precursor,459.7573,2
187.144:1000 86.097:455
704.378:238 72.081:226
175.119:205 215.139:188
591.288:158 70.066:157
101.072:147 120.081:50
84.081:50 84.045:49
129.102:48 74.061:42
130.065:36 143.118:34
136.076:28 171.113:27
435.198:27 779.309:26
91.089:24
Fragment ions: {"175.119": "y1+", "435.198": "y3+", "591.288": "y5+", "704.378": "y6+", "215.139": "b2+", "74.061": "a1+", "187.144": "a2+", "143.118": "internal IG-CO", "171.113": "internal IG", "72.081": "immonium V", "84.045": "immonium E-H2O", "86.097": "immonium L/I"}
Proposed peptides:
1. TIIGVMER | 99%
Modifications: none | Chemical formula: C39H71N11O12S | Monoisotopic mass: 917.5004 Da | Share of listed intensity explained: 82% | Bond coverage: 4 of 7 | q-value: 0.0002 | Order not shown by the fragments: T1-I2, G4-V5, M6-E7

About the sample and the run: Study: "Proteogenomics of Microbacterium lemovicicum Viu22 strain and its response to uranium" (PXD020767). Biological source: Microbacterium sp. LEw-1055. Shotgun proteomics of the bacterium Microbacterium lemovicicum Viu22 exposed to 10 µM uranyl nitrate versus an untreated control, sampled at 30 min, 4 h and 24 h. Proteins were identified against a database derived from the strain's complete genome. Sample conditions: strain: Viu22. Enzymatic digestion was performed using trypsin. Measurements were performed with Q Exactive HF as the instrument.